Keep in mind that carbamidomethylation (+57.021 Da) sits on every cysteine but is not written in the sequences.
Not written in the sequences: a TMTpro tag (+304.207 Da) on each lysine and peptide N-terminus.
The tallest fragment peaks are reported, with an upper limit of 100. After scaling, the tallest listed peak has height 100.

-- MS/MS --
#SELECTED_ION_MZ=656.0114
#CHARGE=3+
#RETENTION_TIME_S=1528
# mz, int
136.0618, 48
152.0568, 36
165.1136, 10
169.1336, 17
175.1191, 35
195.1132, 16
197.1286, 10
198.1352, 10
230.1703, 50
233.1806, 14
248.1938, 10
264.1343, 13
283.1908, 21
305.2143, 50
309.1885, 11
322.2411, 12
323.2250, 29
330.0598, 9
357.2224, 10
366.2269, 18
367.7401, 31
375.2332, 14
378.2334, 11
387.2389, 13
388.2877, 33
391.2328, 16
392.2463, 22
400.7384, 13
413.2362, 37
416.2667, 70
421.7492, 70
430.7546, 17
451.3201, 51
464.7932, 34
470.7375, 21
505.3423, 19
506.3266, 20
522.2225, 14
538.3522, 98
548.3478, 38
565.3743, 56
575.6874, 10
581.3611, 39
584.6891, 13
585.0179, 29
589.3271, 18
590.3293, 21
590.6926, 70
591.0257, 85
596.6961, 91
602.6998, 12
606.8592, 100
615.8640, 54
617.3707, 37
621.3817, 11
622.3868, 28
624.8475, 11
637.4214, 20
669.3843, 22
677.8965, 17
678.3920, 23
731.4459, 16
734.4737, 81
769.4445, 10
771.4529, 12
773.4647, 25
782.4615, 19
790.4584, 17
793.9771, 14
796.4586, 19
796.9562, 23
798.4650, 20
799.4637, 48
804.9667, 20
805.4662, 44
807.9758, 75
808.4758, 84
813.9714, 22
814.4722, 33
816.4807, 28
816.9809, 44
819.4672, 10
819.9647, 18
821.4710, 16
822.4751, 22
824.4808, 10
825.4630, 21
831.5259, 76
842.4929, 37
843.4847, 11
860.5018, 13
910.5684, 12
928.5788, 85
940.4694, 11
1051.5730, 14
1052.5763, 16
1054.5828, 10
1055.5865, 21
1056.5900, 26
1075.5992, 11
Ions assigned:
451.3201	y1 +K
538.3522	y2 +S
637.4214	y3 +V
734.4737	y4 +P
367.7401	y4^2
831.5259	y5 +P
416.2667	y5^2
928.5788	y6 +P
464.7932	y6^2
392.2463	b1 +S
548.3478	b2 +R
910.5684	y6-H2O
617.3707	b3-H3PO4
309.1885	b3-H3PO4^2
773.4647	b4-H3PO4
387.2389	b4-H3PO4^2
940.4694	b5-H3PO4
470.7375	b5-H3PO4^2
391.2328	PPPV internal
305.2143	whole tag
ID: SRS(ph)RS(ph)PPPVSK
Est. probability: 95%
Lower-ranked matches: -
Modifications: phosphorylation on S3 and phosphorylation on S5; Formula: C66[13C]14H140N20[15N]4O28P2; Precursor mass error: +1.4 ppm; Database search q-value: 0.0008; Protein: Serine/arginine-rich splicing factor 2 (Srsf2, Q62093); Residues: 187-197; Observed mass: 1965.012 Da; Residues the ladder does not order: S3-S5

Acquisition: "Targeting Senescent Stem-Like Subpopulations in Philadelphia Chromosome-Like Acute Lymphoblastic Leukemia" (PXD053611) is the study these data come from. The sample was sourced from Mus musculus. Sample conditions: run type: fraction series; material: leukemia cells from xenograft; health: CRLF2-rearranged Ph-like B-cell acute lymphoblastic leukemia; treatment: ruxolitinib in vivo; extract: TiO2 phosphopeptide enrichment; mixed channels: ruxolitinib 0, 3, 7, 28, 56 days in two xenograft models; fraction: 18. Proteins were cut into peptides with trypsin. Peptides were fragmented with HCD and the spectra were recorded on Q Exactive HF.